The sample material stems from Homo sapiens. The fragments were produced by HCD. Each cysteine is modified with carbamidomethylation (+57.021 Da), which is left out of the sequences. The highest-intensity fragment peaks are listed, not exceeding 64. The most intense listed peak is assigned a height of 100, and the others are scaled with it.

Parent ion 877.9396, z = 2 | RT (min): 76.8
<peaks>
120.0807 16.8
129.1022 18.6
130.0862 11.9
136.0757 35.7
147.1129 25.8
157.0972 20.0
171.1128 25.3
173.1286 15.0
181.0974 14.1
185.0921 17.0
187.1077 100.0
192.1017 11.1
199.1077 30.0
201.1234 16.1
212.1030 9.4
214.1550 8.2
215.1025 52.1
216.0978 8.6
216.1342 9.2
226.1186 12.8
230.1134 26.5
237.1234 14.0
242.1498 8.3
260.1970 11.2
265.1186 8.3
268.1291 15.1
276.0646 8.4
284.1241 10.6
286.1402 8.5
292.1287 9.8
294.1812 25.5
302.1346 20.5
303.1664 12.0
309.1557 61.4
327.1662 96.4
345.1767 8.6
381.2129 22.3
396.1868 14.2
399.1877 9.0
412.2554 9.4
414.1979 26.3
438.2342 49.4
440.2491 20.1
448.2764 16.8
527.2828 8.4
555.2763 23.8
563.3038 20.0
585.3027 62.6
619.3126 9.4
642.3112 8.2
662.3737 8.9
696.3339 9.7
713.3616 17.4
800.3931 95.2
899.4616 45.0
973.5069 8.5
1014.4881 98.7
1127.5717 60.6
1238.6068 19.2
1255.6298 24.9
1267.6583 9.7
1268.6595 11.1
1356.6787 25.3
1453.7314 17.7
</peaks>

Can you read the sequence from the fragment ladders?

With m/z 877.9396 and charge 2+, the precursor has a neutral mass of 1753.865 Da.

y series | from C-terminus | start H2O + H+ (19.018):
y1 147.1129: +128.0951 = K
y2 294.1812: +147.0683 = F
y3 381.2129: +87.0317 = S
y4 438.2342: +57.0213 = G
y5 585.3027: +147.0685 = F
y6 713.3616: +128.0589 = Q
y7 800.3931: +87.0315 = S
y8 899.4616: +99.0685 = V
y9 1014.4881: +115.0265 = D
y10 1127.5717: +113.0836 = L/I
y11 1255.6298: +128.0581 = Q
y12 1356.6787: +101.0489 = T
y13 1453.7314: +97.0527 = P
Going from the last y ion to the whole peptide (MH+): 301.14 = a gap of unknown composition

Starting from a proton (1.007), the b series reads from the N-terminus:
b2 215.1025: +214.0952 = a gap that could be D + V
b3 302.1346: +87.0321 = S
b4 399.1877: +97.0531 = P

The steps fix <gap 214.0952>SPTQLDVSQFGSFK, where a mass stands for residues that they leave open. L = Leu or Ile.

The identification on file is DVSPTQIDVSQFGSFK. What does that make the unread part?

214.0952: DV, 214.095 by calculation
Its calculated mass is 1753.852 Da, and the precursor gives 1753.865.

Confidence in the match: 99%
Ion assignments: y1 at 147.1129, y2 at 294.1812, y3 at 381.2129, y4 at 438.2342, y5 at 585.3027, y6 at 713.3616, y7 at 800.3931, y8 at 899.4616, y9 at 1014.4881, y10 at 1127.5717, y11 at 1255.6298, y12 at 1356.6787, y13 at 1453.7314, b2 at 215.1025, b3 at 302.1346, b4 at 399.1877, y1-H2O at 129.1022, y1-NH3 at 130.0862, y6-NH3 at 696.3339, y11-NH3 at 1238.6068, y11-H2O^2 at 619.3126, b3-H2O at 284.1241, a2 at 187.1077, int. SP-CO at 157.0972, int. PT-CO at 171.1128, int. PT-H2O at 181.0974, int. SP at 185.0921, int. PT at 199.1077, int. TQ-H2O at 212.1030, int. QI-CO at 214.1550, int. SQ at 216.0978, int. TQ at 230.1134, int. QI at 242.1498, int. SPT-H2O at 268.1291, int. SPT at 286.1402, int. FGS at 292.1287, int. PTQ-H2O at 309.1557, int. PTQ at 327.1662, int. SPTQ at 414.1979, int. PTQI at 440.2491, int. PTQID at 555.2763, immonium F at 120.0807